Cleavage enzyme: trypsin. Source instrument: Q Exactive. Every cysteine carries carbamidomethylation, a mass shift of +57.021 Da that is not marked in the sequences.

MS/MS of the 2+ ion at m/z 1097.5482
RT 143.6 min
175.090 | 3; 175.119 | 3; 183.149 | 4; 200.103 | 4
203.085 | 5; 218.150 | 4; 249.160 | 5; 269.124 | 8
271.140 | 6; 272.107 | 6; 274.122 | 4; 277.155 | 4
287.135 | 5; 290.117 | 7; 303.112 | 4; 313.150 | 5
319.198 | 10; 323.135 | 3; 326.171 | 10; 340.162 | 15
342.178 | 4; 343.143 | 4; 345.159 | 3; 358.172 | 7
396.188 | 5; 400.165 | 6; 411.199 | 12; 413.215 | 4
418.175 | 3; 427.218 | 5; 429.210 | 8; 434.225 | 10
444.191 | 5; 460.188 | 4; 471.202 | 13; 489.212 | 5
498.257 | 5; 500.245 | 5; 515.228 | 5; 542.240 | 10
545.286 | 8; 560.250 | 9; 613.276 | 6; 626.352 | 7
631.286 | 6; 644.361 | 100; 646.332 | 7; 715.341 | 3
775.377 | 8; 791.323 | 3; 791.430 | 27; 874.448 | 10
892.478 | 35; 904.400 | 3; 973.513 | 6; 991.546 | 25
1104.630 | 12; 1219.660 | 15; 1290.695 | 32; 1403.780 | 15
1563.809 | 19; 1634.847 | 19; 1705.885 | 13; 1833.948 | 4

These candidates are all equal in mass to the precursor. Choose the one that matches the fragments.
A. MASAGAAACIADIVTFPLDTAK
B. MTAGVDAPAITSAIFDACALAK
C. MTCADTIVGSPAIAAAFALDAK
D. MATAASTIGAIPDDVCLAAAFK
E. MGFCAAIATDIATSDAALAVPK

Option A, MASAGAAACIADIVTFPLDTAK.

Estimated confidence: almost certain
Peak assignments: a2 175.090, internal AGA 200.103, b2 203.085, y2 218.150, internal AGAA 271.140, b3-H2O 272.107, internal CI 274.122, internal ASAG 287.135, b3 290.117, internal AAC 303.112, y3 319.198, internal PLD 326.171, b4-H2O 343.143, internal ACI 345.159, b5-H2O 400.165, b5 418.175, internal PLDT 427.218, y4 434.225, internal CIAD 460.188, b6-H2O 471.202, b6 489.212, internal PLDTA 498.257, b7-H2O 542.240, b7 560.250, b8-H2O 613.276, y6-H2O 626.352, b8 631.286, y6 644.361, b9 791.323, y7 791.430, y8 892.478, b10 904.400, y9 991.546, y10 1104.630, y11 1219.660, y12 1290.695, y13 1403.780, y14 1563.809, y15 1634.847, y16 1705.885, y18 1833.948